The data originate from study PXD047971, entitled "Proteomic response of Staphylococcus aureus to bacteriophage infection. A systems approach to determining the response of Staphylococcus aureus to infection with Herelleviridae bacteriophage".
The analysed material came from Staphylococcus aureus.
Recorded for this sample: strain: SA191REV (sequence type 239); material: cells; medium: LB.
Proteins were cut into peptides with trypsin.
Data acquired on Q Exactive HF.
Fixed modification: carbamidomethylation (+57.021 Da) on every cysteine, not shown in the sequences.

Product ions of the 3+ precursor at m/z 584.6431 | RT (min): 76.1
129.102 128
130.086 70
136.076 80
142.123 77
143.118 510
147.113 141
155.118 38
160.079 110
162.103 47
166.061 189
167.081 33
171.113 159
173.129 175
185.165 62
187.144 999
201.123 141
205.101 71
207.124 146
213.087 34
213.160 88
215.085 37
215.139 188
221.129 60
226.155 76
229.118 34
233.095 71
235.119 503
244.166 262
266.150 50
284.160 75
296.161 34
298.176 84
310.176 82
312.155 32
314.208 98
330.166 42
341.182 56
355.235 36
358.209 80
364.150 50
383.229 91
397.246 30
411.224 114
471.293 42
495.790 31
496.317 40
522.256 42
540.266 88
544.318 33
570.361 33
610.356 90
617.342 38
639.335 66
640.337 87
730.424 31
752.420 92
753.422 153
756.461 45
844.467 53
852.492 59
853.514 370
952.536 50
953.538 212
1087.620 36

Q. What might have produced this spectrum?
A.
- AVMTFDPHPSVVLNPK: 99%

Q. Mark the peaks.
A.
147.113  y1
244.166  y2
358.209  y3
471.293  y4
570.361  y5
756.461  y7
853.514  y8
495.790  y9^2
1087.620  y10
544.318  y10^2
171.113  b2
129.102  y1-H2O
130.086  y1-NH3
226.155  y2-H2O
341.182  y3-NH3
143.118  a2
266.150  int PSV-H2O
284.160  int PSV
364.150  int TFD
383.229  int PSVV
496.317  int PSVVL
610.356  int PSVVLN
617.342  int PHPSVV
Probably mixed in: TITVLVETYK, charge 2, m/z 583.84; its peaks: b2 215.139, y2 310.176, y3 411.224, y4 540.266, y5 639.335, y6 752.420, y8 952.536